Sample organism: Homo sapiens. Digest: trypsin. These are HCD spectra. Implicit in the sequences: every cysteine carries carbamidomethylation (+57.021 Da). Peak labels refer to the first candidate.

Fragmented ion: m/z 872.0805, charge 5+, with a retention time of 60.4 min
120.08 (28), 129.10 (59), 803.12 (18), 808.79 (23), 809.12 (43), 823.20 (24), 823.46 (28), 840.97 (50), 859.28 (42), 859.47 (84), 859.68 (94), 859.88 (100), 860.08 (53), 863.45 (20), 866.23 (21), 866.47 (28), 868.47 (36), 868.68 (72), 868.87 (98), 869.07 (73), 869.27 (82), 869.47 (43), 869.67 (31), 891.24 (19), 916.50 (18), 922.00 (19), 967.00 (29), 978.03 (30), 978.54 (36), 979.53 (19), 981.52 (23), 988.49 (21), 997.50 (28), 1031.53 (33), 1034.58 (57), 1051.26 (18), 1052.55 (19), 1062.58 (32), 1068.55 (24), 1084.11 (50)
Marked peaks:
- y8, 997.50
- y9, 1068.55
- y16++, 967.00
- y17++, 1031.53
- b17++, 978.03
- b18++, 1034.58
- b19++, 1084.11
- b21+++, 808.79
- b27+++, 1051.26
- b14-NH3++, 840.97
- precursor-CH4SO^5, 859.28
- precursor-H2O^5, 868.47
- precursor-NH3^5, 868.68
- imm(F), 120.08
- b21+++ 13C, 809.12
- precursor-CH4SO^5 13C, 859.47
- precursor-CH4SO^5 13C2, 859.68
- precursor-CH4SO^5 13C3, 859.88
- precursor-NH3^5 13C, 868.87
- precursor-NH3^5 13C2, 869.07
- precursor-NH3^5 13C3, 869.27
Interpretation: LQELVDRVLERFQASGLIVKEWNSVKLHATVM[+15.9949]NTLFR
Confidence: low